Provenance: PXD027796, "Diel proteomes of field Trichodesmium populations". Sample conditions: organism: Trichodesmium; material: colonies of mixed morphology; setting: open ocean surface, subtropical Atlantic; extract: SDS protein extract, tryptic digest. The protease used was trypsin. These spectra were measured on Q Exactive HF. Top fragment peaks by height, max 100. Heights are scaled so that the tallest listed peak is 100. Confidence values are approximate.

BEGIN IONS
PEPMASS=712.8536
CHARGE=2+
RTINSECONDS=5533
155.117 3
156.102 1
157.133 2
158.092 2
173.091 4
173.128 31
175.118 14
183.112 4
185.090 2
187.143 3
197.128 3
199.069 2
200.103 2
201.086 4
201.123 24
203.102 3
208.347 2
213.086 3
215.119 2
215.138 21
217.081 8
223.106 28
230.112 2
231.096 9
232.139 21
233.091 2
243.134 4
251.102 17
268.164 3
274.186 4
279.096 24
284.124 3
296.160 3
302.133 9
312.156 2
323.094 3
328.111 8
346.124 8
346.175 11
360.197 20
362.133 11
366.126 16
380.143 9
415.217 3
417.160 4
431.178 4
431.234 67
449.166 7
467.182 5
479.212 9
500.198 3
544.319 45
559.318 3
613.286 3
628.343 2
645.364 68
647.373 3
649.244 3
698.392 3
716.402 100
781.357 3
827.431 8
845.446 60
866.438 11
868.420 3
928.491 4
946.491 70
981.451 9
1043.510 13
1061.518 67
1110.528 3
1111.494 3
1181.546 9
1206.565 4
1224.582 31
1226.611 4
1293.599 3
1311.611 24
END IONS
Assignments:
ion	m/z
y1 +R	175.12
y2 +G	232.14
y3 +Q	360.20
y4 +A	431.23
y5 +I	544.32
y6 +T	645.36
y7 +A	716.40
y8 +E	845.45
y9 +T	946.49
y10 +D	1061.52
y11 +Y	1224.58
y12 +S	1311.61
b2 +LS	201.12
b4 +YD	479.21
y1-NH3	158.09
y6-NH3	628.34
y7-H2O	698.39
y8-H2O	827.43
y10-H2O	1043.51
y11-H2O	1206.57
y12-H2O	1293.60
b2-H2O	183.11
b3-H2O	346.18
a2	173.13
internal AT	173.09
internal TI-CO	187.14
internal TI-H2O	197.13
internal DT-H2O	199.07
internal AQ	200.10
internal EA	201.09
internal TE-CO	203.10
internal TE-H2O	213.09
internal TI	215.14
internal DT	217.08
internal SY-CO	223.11
internal TE	231.10
internal SY-H2O	233.09
internal SY	251.10
internal YD	279.10
internal TEA-H2O	284.12
internal TEA	302.13
internal DTE-H2O	328.11
internal DTE	346.12
internal YDT-H2O	362.13
internal SYD	366.13
internal YDT	380.14
internal EATI	415.22
internal DTEA	417.16
Match: LSYDTEATIAQGR - 99%
Modified residues: none; Formula: C60H97N17O23; Calculated mass: 1423.6943 Da; Matched intensity: 89%; Measured neutral mass: 1423.693 Da